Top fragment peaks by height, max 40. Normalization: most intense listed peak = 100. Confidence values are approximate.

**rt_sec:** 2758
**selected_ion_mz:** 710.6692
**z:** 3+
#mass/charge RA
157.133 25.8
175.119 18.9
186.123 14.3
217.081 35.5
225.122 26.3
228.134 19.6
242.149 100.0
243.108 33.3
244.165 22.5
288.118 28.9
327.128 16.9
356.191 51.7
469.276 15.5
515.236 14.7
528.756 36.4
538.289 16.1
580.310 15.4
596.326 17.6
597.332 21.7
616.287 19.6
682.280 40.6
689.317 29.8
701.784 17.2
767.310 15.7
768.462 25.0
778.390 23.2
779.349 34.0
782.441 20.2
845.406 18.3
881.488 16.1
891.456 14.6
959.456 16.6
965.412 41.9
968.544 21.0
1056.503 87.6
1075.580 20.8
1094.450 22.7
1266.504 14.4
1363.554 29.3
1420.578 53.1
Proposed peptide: LQINQIGPGDEGEYTC(cam)HAK (confidence 99%)
Calculated mass: 2128.9848 Da; Mass error: +0.5 ppm; Intensity explained: 53%; Neutral mass: 2128.986 Da
Annotation: 225.122 (b2-NH3), 228.134 (int. IN), 242.149 (b2), 243.108 (int. NQ), 327.128 (int. GPGD), 356.191 (int. QIN), 469.276 (b4), 515.236 (y4), 580.310 (b5-NH3), 597.332 (b5), 616.287 (y5), 682.280 (y12++), 701.784 (y13-H2O++), 779.349 (y6), 965.412 (y8), 1094.450 (y9), 1266.504 (y11), 1363.554 (y12), 1420.578 (y13)

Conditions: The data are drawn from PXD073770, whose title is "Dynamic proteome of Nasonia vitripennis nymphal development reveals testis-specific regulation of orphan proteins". Biological source: Nasonia vitripennis. Enzyme: trypsin. MS used: Q Exactive HF.